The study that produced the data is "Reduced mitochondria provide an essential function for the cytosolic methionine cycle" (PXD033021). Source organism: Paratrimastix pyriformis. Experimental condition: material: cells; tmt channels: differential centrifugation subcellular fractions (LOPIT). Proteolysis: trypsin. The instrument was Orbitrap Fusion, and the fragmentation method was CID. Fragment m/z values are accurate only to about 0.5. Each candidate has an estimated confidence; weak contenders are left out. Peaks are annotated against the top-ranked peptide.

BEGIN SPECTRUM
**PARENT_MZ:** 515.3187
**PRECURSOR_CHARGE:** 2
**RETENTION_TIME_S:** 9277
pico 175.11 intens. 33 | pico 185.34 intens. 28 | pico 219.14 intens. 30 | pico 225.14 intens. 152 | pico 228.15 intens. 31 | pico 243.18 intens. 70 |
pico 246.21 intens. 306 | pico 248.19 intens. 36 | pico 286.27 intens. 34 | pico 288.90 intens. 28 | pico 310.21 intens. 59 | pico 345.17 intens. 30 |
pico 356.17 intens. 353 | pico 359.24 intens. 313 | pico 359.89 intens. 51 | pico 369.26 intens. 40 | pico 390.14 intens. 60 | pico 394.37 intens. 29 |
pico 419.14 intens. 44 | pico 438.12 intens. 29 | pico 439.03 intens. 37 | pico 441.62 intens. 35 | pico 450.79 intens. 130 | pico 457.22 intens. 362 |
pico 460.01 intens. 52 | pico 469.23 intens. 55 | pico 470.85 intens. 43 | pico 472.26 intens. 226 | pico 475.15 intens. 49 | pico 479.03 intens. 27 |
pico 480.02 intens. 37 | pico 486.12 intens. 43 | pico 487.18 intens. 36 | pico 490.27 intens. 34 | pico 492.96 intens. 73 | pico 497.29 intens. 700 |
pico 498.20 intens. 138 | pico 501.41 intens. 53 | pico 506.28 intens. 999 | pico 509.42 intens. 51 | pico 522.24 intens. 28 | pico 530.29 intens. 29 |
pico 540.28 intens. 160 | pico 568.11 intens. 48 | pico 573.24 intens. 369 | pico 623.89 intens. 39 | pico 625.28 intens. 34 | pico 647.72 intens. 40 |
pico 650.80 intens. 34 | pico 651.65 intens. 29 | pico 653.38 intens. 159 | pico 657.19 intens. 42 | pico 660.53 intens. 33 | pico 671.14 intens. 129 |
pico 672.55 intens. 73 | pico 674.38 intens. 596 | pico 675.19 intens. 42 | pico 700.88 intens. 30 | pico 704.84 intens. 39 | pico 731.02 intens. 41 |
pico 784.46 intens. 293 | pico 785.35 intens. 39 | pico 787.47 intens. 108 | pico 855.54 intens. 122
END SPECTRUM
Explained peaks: 175.11 -> y1 +R; 246.21 -> y2 +A; 359.24 -> y3 +I; 472.26 -> y4 +L; 573.24 -> y5 +T; 674.38 -> y6 +T; 787.47 -> y7 +L; 450.79 -> y8^2 +I; 243.18 -> b2 +[+42.0106]-SI; 356.17 -> b3 +L; 457.22 -> b4 +T; 784.46 -> b7 +TLI; 855.54 -> b8 +A; 228.15 -> y2-H2O; 225.14 -> b2-H2O; 540.28 -> b5-H2O; 653.38 -> b6-H2O; 530.29 -> a5; 506.28 -> precursor-H2O^2; 675.19 -> y6 M+1; 785.35 -> b7 M+1
Proposed sequence: [+42.0106]-SILTTLIAR
P(correct): 99%
Organism: Paratrimastix pyriformis | Neutral mass: 1028.623 Da | Order not shown by the fragments: none